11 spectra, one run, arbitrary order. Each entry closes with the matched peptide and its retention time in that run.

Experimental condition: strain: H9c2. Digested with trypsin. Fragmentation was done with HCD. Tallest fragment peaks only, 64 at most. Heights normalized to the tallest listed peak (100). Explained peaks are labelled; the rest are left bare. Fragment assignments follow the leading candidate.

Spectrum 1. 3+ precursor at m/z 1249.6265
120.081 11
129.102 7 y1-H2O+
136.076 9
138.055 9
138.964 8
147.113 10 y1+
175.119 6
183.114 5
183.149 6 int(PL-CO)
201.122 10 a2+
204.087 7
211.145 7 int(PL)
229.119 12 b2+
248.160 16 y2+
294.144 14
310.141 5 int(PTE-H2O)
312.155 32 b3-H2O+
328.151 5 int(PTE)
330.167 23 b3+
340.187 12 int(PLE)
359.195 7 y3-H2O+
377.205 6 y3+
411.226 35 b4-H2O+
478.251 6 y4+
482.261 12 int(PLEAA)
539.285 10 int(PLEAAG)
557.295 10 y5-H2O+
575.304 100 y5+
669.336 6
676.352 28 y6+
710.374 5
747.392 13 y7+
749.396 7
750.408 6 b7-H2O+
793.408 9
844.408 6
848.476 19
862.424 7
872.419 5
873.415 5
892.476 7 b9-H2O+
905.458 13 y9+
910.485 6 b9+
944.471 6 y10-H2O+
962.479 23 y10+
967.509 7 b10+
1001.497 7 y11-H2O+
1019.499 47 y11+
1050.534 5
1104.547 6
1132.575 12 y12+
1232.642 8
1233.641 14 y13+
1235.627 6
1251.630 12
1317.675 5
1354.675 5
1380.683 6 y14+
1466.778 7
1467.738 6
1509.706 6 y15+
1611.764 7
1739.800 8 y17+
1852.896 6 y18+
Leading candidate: EVTVPLEAAGPLVSDMTAILETEM[+15.9949]TLGGGTATPTETK
Estimated confidence: 99%
RT (min): 24.9

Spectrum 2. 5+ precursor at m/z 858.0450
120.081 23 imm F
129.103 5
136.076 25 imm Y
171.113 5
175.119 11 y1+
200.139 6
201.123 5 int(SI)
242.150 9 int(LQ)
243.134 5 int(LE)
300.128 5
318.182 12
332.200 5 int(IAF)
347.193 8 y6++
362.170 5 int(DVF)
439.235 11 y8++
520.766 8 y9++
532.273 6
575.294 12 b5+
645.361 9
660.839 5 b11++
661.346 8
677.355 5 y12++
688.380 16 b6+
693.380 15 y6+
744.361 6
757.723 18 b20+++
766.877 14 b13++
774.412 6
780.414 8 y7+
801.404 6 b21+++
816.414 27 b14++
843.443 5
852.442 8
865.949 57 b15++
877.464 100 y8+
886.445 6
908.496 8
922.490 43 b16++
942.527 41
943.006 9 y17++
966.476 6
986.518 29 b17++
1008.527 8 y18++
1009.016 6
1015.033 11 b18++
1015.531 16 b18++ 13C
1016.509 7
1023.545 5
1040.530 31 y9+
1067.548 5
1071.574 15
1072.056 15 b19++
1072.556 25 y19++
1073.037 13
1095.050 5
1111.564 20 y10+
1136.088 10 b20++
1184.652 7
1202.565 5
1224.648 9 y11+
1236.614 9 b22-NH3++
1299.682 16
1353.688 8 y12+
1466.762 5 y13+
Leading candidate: RGDVFIPYESRPDVVLQGNQMSIAFLELAYPSPGQVHR
Estimated confidence: 99%
RT (min): 19.5

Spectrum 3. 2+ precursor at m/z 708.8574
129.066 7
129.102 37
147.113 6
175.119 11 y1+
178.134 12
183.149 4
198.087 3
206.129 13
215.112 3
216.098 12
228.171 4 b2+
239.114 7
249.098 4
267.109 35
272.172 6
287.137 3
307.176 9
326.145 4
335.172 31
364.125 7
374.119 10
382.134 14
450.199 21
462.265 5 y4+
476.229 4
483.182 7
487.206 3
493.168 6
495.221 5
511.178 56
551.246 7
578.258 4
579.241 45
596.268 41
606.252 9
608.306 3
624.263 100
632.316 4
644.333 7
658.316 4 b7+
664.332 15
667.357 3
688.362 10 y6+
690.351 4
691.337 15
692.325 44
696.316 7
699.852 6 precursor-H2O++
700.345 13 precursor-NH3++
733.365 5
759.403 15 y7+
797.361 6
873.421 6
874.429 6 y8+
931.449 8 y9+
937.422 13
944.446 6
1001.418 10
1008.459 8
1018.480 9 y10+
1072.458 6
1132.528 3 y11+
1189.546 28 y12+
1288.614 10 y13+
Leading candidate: KVGNSGDAPELSSR
Estimated confidence: 99%
RT (min): 8.8

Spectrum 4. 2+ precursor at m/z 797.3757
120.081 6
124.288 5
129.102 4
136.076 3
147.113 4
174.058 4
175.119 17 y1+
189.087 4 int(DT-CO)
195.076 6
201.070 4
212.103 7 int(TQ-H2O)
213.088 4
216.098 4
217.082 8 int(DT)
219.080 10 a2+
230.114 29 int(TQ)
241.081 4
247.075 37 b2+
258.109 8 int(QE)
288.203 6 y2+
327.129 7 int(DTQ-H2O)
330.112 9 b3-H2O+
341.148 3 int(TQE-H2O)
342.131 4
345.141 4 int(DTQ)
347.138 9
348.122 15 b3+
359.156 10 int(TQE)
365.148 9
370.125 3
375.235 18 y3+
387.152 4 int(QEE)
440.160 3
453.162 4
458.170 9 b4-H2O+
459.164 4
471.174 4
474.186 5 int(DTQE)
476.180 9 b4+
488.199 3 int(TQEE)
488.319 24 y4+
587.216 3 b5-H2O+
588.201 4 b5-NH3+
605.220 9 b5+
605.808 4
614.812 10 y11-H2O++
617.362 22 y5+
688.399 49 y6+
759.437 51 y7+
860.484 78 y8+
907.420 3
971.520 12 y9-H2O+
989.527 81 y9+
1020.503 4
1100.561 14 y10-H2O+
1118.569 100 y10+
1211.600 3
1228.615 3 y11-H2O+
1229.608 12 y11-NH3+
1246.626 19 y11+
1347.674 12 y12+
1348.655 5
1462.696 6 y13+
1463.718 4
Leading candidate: MDTQEETAAELSLR
Estimated confidence: 99%
RT (min): 14.3

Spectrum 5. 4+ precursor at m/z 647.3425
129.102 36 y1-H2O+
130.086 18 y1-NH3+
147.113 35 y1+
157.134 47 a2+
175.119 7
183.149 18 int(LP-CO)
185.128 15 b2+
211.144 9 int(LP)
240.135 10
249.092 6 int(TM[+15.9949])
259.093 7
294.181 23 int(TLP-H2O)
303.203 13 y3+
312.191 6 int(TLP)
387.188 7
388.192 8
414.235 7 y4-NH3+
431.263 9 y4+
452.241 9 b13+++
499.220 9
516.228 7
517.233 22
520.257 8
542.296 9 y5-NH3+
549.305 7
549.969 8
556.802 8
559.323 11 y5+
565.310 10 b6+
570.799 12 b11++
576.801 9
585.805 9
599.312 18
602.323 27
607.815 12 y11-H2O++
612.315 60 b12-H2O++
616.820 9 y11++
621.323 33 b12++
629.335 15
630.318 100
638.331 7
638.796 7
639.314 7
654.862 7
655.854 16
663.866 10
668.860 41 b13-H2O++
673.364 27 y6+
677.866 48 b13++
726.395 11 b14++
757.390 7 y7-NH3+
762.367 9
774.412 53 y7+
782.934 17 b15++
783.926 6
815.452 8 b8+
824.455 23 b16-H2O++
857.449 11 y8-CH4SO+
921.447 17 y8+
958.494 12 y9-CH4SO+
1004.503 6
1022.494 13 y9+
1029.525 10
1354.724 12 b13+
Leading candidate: ALGSHVIHSTHTLPLTM[+15.9949]TNQQGVK
Estimated confidence: 99%
RT (min): 10.8

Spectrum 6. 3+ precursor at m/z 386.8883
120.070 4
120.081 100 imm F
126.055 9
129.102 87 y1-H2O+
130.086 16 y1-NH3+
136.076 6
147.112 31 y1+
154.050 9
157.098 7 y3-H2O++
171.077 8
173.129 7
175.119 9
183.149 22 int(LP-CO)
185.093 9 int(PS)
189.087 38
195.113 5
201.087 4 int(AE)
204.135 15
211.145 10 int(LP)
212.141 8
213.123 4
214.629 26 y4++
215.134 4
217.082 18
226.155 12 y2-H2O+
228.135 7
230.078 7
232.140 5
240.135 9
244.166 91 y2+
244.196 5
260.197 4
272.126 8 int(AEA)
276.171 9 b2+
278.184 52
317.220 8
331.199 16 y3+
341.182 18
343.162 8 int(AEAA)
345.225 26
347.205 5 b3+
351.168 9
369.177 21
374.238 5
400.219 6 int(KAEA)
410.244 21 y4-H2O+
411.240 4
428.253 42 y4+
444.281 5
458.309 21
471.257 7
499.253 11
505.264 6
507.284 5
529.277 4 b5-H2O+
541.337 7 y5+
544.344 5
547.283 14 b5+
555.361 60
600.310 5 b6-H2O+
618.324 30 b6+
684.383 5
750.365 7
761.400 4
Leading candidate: FKAEAALPSPK
Estimated confidence: 99%
RT (min): 10.8

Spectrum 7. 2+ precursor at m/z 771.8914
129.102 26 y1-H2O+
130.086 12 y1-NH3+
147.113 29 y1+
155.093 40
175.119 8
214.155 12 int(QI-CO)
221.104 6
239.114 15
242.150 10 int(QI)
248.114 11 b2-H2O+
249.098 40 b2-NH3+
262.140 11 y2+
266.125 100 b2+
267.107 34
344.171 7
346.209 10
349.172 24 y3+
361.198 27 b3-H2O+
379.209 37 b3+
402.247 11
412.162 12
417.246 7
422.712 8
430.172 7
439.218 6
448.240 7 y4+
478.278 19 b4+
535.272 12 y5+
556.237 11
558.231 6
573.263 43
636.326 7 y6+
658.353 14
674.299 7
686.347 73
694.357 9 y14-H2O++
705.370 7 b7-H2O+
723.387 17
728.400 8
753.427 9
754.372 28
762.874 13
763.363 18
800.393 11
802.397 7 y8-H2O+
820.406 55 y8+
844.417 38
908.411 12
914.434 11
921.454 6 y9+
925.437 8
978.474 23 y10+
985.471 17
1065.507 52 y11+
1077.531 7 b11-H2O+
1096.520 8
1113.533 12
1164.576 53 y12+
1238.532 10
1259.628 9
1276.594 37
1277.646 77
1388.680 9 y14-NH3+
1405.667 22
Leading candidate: HQIVSGTPSTSVSDK
Estimated confidence: 99%
RT (min): 9.4

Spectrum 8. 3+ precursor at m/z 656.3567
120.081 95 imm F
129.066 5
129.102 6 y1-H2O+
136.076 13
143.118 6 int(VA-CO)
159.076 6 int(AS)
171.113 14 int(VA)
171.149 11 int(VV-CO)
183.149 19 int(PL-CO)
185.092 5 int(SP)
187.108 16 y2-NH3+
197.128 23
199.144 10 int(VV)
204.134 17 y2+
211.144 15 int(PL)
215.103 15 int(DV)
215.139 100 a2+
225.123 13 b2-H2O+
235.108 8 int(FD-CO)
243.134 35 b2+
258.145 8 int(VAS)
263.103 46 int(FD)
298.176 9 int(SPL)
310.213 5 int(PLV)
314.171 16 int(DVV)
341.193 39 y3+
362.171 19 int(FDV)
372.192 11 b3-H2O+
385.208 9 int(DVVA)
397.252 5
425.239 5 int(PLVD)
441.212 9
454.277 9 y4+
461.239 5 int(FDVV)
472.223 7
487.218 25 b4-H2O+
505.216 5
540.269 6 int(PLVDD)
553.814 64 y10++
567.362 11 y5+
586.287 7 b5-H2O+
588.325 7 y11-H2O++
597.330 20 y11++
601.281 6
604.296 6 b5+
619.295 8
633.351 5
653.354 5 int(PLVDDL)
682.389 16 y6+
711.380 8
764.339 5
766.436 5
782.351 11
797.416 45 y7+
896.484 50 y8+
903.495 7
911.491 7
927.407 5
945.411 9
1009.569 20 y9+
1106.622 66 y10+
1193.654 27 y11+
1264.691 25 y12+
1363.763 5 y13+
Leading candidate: ELFDVVASPLVDDLIHGK
Estimated confidence: 99%
RT (min): 21.0

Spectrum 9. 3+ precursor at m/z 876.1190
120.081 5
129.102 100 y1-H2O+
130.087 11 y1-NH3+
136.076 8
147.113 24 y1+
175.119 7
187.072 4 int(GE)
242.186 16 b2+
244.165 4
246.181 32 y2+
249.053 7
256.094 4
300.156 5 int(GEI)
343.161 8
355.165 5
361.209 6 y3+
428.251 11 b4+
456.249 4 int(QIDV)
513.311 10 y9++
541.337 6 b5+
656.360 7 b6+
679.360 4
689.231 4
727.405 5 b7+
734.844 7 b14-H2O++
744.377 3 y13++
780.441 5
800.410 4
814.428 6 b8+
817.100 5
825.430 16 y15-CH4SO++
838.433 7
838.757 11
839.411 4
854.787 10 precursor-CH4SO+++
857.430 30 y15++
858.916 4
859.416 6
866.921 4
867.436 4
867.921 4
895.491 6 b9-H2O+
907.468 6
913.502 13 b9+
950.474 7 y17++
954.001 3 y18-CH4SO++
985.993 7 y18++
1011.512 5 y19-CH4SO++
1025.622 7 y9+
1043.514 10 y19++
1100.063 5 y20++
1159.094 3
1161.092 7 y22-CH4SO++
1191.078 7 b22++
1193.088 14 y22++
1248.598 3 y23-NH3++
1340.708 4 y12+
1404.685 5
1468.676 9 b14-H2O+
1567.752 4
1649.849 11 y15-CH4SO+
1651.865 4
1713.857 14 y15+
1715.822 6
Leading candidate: LKGEIDASVPEM[+15.9949]EADLRGPQIDVK
Estimated confidence: 99%
RT (min): 14.0

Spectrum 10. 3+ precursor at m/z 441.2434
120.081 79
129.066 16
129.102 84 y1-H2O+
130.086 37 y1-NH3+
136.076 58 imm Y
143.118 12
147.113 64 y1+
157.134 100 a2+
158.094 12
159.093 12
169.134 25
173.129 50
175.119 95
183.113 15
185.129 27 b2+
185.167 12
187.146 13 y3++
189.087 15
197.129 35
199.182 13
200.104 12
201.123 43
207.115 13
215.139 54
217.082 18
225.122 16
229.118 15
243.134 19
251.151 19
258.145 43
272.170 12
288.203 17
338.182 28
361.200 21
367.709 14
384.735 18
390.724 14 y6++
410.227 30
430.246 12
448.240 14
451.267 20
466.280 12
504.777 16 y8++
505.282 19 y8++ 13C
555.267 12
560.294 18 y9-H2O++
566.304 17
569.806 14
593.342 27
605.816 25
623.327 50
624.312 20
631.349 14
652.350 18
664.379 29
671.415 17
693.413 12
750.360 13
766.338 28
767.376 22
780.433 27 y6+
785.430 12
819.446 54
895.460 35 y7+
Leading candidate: LAEIDM[+15.9949]PYLLK
Estimated confidence: 99%
RT (min): 12.5

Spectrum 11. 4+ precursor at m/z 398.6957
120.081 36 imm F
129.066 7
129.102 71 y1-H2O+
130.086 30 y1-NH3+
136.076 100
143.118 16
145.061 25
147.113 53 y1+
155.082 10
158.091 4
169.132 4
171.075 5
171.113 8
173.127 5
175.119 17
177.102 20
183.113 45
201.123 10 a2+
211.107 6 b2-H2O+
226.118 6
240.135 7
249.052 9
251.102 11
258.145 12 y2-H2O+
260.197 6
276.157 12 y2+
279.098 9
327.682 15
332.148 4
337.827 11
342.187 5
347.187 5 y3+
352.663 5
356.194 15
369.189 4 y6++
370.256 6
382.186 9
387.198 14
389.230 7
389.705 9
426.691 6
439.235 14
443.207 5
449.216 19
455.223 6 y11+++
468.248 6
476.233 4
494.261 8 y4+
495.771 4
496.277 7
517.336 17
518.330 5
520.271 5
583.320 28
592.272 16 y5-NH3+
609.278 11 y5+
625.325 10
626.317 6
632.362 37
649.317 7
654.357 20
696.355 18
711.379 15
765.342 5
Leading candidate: EVEERPDKDFAEK
Estimated confidence: 99%
RT (min): 9.3